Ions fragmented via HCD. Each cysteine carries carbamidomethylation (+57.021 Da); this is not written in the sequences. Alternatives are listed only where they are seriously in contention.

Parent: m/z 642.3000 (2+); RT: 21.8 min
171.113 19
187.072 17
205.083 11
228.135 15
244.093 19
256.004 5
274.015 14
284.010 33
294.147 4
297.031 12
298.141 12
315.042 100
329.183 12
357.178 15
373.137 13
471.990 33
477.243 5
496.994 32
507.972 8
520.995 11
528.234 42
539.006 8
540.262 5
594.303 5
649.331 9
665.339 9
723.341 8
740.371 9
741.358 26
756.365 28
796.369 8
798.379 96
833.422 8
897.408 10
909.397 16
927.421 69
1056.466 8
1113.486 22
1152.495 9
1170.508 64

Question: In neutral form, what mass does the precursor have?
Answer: Neutral mass = 2 × (m/z − 1.00728) = 1282.585 Da.

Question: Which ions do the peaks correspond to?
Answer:
* 205.083 = y2 +AD
* 528.234 = y5 +PPE
* 741.358 = y7 +GR
* 798.379 = y8 +G
* 927.421 = y9 +E
* 1056.466 = y10 +E
* 1113.486 = y11 +G
* 1170.508 = y12 +G
* 171.113 = b2 +IG
* 228.135 = b3 +G
* 357.178 = b4 +E
* 756.365 = b8
* 540.262 = b11²⁺ +PPE
* 187.072 = y2-H2O
* 723.341 = y7-H2O
* 1152.495 = y12-H2O
* 329.183 = a4
* 244.093 = int(GGE)
* 298.141 = int(PEA)
* 373.137 = int(GGEE)

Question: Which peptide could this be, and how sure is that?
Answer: IGGEEGGRPPEAD
Reliability: almost certain

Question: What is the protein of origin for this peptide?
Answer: Sphingomyelin phosphodiesterase 3 (SMPD3, Q9NY59), residues 247 to 259.